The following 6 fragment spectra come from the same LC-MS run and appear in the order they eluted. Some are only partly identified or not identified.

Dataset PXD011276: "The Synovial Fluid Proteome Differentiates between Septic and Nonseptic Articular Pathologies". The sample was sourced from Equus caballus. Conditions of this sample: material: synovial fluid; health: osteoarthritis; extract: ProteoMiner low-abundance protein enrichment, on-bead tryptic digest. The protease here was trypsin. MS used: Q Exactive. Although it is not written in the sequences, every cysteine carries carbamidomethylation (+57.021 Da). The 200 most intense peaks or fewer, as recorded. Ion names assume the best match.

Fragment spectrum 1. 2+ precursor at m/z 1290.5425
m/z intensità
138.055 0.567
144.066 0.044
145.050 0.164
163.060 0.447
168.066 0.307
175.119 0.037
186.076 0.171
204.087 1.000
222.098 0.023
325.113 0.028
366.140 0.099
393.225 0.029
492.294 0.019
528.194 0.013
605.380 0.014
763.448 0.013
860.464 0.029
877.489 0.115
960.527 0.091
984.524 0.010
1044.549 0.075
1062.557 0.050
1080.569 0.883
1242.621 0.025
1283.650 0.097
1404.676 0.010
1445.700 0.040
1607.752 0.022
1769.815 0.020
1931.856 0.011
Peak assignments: 138.055 [oxonium HexNAc fragment] | 144.066 [oxonium HexNAc fragment] | 168.066 [oxonium HexNAc-2H2O] | 175.119 [y1] | 186.076 [oxonium HexNAc-H2O] | 204.087 [oxonium HexNAc] | 366.140 [oxonium HexHexNAc] | 393.225 [y3] | 492.294 [y4] | 528.194 [oxonium Hex2HexNAc] | 605.380 [y5] | 763.448 [y7] | 877.489 [Y0] | 1080.569 [Y1] | 1283.650 [Y2] | 1445.700 [Y3] | 1607.752 [Y4] | 1769.815 [Y5]
Assignment: N[Glycan:HexNAc2Hex8]GTLVAFR
Confidence in the match: fairly high

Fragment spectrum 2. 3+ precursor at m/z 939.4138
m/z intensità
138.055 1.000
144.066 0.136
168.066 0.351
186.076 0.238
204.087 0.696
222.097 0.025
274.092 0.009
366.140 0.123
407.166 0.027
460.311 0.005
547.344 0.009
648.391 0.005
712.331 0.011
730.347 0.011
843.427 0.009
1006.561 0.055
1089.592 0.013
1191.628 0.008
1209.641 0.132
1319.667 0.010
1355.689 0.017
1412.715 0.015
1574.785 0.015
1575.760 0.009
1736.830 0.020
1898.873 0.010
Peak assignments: -
Assignment: no peptide assigned

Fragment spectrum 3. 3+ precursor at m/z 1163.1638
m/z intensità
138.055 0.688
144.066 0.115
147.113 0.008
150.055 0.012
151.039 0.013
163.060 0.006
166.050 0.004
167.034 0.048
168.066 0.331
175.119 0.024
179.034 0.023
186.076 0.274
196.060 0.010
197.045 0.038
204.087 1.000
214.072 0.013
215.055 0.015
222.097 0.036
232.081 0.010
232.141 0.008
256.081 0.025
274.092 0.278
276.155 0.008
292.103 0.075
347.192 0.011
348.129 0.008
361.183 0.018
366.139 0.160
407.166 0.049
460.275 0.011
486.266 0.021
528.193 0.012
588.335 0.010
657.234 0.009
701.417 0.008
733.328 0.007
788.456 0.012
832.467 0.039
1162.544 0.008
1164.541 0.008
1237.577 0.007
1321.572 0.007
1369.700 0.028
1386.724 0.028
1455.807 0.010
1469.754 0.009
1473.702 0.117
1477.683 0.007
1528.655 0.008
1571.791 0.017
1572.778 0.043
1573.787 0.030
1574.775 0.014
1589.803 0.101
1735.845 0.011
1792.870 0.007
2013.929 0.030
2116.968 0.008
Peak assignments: 138.055 [oxonium HexNAc fragment] | 144.066 [oxonium HexNAc fragment] | 168.066 [oxonium HexNAc-2H2O] | 186.076 [oxonium HexNAc-H2O] | 204.087 [oxonium HexNAc] | 274.092 [oxonium NeuAc-H2O] | 292.103 [oxonium NeuAc] | 347.192 [y3] | 366.139 [oxonium HexHexNAc] | 460.275 [y4] | 528.193 [oxonium Hex2HexNAc] | 788.456 [y7] | 1386.724 [Y0] | 1589.803 [Y1] | 1735.845 [Y1+Fuc]
Assignment: QELN[Glycan:HexNAc5Hex4Fuc1NeuAc1]NSLQLAEK
Confidence in the match: fairly high

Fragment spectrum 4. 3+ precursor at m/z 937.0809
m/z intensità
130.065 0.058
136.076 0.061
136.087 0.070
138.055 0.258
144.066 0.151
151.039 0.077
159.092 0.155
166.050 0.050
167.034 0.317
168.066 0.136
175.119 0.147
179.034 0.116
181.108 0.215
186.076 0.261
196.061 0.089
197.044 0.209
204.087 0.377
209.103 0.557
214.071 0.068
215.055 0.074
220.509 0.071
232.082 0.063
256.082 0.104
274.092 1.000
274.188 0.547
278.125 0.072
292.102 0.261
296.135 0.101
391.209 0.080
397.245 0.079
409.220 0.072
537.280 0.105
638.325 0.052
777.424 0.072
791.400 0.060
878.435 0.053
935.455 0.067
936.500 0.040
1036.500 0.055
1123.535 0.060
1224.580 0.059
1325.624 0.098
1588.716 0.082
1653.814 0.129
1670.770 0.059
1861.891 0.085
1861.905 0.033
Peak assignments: 138.055 [oxonium HexNAc fragment] | 144.066 [oxonium HexNAc fragment] | 168.066 [oxonium HexNAc-2H2O] | 175.119 [y1] | 181.108 [a2] | 186.076 [oxonium HexNAc-H2O] | 204.087 [oxonium HexNAc] | 209.103 [b2] | 274.092 [oxonium NeuAc-H2O] | 274.188 [y2] | 278.125 [b3-18] | 292.102 [oxonium NeuAc] | 296.135 [b3] | 391.209 [b4-18] | 409.220 [b4] | 537.280 [b5] | 638.325 [b6] | 791.400 [y7] | 878.435 [y8] | 935.455 [y9] | 1036.500 [y10] | 1123.535 [y11] | 1224.580 [y12] | 1325.624 [y13] | 1588.716 [b16] | 1653.814 [y16] | 1670.770 [b17-17] | 1861.905 [Y0]
Assignment: HASLQTTSTGSGPFTDVR plus O-linked sugar of composition HexNAc1Hex1NeuAc2 (+947.323 Da), site not determined
Confidence in the match: fairly high

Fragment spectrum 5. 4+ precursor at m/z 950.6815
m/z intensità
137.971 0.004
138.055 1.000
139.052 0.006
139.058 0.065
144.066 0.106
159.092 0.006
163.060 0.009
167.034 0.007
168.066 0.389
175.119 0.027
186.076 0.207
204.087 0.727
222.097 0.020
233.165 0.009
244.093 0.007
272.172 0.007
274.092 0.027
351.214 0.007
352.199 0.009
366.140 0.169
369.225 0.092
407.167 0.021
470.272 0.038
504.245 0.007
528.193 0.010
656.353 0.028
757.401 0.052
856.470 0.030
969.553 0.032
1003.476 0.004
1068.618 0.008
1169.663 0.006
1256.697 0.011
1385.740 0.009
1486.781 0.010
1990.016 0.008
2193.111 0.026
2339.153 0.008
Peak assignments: -
Assignment: no peptide assigned

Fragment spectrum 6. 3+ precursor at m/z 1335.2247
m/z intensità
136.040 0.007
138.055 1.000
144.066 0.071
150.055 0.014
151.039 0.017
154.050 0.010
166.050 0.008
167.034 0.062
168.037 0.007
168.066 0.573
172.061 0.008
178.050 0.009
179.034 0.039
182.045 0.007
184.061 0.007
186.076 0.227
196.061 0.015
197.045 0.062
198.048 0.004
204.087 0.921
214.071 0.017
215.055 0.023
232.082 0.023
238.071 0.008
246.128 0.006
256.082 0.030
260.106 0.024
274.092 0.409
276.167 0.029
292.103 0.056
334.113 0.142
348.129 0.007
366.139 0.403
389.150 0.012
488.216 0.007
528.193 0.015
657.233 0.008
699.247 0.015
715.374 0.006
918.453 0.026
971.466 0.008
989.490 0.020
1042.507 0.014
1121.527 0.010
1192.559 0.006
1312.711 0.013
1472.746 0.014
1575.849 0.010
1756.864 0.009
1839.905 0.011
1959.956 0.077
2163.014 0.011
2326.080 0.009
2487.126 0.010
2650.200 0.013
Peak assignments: 138.055 [oxonium HexNAc fragment] | 144.066 [oxonium HexNAc fragment] | 168.066 [oxonium HexNAc-2H2O] | 186.076 [oxonium HexNAc-H2O] | 204.087 [oxonium HexNAc] | 260.106 [b2] | 274.092 [oxonium NeuAc-H2O] | 276.167 [y2] | 292.103 [oxonium NeuAc] | 366.139 [oxonium HexHexNAc] | 389.150 [internal CLD] | 528.193 [oxonium Hex2HexNAc] | 1042.507 [b9] | 1959.956 [Y1] | 2163.014 [Y2] | 2487.126 [Y4]
Assignment: VCLDCPLLAPLN[Glycan:HexNAc5Hex4NeuAc2]DTR picked at isotope +1
Confidence in the match: fairly high